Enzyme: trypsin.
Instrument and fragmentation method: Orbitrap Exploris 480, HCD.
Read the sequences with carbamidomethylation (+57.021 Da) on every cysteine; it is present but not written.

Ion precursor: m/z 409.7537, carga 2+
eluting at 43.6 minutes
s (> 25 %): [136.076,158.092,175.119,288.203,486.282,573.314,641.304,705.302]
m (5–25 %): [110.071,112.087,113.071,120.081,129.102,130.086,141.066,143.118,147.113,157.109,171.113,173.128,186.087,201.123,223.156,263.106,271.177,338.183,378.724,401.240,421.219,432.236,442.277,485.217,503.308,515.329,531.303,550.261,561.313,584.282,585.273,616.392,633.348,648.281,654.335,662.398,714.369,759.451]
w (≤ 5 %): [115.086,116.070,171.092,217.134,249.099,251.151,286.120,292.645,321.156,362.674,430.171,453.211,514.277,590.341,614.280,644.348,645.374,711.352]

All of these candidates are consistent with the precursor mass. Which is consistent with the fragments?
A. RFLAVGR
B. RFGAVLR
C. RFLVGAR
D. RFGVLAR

B fits best. Matched b and y ion counts: 3 for A, 6 for B, 3 for C and 3 for D.

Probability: 98%
Matched peaks: y1 = 175.119, y1-NH3 = 158.092, y2 = 288.203, prec-NH3++ = 401.240, y6 = 662.398, imm(F) = 120.081, b5 = 531.303, imm(R-NH3) = 112.087, a5 = 503.308, y5 = 515.329, y2-NH3 = 271.177, y1-H2O = 157.109, b4 = 432.236, y6-NH3 = 645.374, b5-NH3 = 514.277